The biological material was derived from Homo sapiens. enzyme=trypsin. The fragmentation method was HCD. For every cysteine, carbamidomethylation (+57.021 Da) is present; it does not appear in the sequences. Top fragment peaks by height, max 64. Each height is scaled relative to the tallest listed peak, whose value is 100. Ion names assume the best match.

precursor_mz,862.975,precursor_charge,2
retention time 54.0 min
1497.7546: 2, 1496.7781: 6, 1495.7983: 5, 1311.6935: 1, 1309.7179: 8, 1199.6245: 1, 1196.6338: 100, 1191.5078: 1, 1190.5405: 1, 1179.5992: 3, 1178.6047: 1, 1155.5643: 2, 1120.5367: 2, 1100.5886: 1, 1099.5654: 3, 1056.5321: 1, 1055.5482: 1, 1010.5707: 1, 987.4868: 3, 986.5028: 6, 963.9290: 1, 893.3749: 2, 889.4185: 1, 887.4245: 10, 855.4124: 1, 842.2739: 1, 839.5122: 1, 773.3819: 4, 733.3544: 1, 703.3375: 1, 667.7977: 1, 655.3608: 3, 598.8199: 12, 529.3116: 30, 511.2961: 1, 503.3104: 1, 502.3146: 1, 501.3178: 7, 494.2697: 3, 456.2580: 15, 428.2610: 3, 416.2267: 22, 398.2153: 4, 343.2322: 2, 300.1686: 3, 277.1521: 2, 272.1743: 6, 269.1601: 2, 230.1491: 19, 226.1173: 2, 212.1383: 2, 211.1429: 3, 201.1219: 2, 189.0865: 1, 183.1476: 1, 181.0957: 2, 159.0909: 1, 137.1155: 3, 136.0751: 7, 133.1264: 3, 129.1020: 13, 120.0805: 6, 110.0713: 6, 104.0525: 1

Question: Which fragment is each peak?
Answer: y2 +PR 272.1743, y8 773.3819, y9 +N 887.4245, y10 +V 986.5028, y11 +L 1099.5654, y12 +P 1196.6338, y12^2 598.8199, y13 +I 1309.7179, y13^2 655.3608, y14 +W 1495.7983, b2 +TK 230.1491, b3 +W 416.2267, b4 +I 529.3116, y12-NH3 1179.5992, b2-H2O 212.1383, b3-H2O 398.2153, b4-H2O 511.2961, a4 501.3178, internal IP-CO 183.1476, internal IP 211.1429, internal WI 300.1686, internal KWI 428.2610, immonium W 159.0909

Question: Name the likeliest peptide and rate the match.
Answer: TKWIPLVNGGTTQGPR 0.99

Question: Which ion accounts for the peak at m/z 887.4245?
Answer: The signal at m/z 887.4245 is annotated y9: the last 9 residues (NGGTTQGPR), charge 1+.

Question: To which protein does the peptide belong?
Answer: Mitochondrial Rho GTPase 2 (RHOT2, Q8IXI1), residues 95 to 110.

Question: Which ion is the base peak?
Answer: Assignment for m/z 1196.6338: y12, i.e. the last 12 residues (PLVNGGTTQGPR), charge 1+.